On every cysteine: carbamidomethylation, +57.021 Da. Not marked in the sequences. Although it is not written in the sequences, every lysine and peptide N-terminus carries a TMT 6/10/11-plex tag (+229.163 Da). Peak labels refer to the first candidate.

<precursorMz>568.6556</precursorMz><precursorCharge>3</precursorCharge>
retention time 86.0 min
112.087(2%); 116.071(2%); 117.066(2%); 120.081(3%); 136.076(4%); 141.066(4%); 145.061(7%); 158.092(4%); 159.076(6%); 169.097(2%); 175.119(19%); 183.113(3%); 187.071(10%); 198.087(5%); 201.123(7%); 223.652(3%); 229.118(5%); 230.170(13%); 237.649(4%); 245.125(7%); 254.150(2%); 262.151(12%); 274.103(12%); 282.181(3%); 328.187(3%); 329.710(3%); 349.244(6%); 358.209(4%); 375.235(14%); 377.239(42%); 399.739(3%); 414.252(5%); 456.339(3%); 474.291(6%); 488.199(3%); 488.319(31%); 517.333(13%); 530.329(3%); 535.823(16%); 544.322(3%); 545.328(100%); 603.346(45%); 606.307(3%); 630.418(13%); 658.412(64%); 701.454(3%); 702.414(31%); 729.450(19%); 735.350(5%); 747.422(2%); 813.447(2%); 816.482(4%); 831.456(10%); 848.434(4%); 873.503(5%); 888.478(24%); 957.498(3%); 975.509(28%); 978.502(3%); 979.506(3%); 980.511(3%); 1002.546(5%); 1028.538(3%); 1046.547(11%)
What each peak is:
175.119	y1 +R
262.151	y2 +S
375.235	y3 +L
488.319	y4 +L
603.346	y5 +D
702.414	y6 +V
831.456	y7 +E
888.478	y8 +G
975.509	y9 +S
1046.547	y10 +A
377.239	b1 +F
474.291	b2 +P
545.328	b3 +A
658.412	b4 +L
729.450	b5 +A
816.482	b6 +S
873.503	b7 +G
1002.546	b8 +E
158.092	y1-NH3
245.125	y2-NH3
358.209	y3-NH3
813.447	y7-H2O
957.498	y9-H2O
1028.538	y10-H2O
349.244	a1
517.333	a3
630.418	a4
701.454	a5
117.066	internal SG-CO
141.066	internal AS-H2O
145.061	internal SG
159.076	internal AS
169.097	internal PA
183.113	internal LS-H2O
187.071	internal GE
201.123	internal LS
229.118	internal EV
274.103	internal SGE
282.181	internal PAL
328.187	internal VDL
112.087	imm R-NH3
120.081	imm F
230.170	tag ion
Ranking: {"FPALASGEVDLLSR": "secure"}
Modified residues: only the fixed ones
Theoretical neutral mass: 1702.9457 Da
Error: -0.4 ppm
Share of listed intensity explained: 88%
Bond coverage: 13 of 13
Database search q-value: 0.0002
Taxon: Synechococcus elongatus
Residues whose order the peaks leave open: none
Probably mixed in: NFDELLR (2+, m/z 568.32): y4 530.329, b3 606.307, b4 735.350, b5 848.434

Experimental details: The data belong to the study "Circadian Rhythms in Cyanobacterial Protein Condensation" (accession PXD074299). Taxonomy: Synechococcus elongatus PCC 7942 = FACHB-805. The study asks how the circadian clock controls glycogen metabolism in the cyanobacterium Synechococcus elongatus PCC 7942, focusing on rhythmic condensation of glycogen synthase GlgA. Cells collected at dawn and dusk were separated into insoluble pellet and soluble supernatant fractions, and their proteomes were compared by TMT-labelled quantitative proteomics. The sample: strain: PCC 7942; time: dawn; extract: soluble supernatant fraction. The proteins were cleaved with trypsin. Acquired on Orbitrap Fusion Lumos with HCD.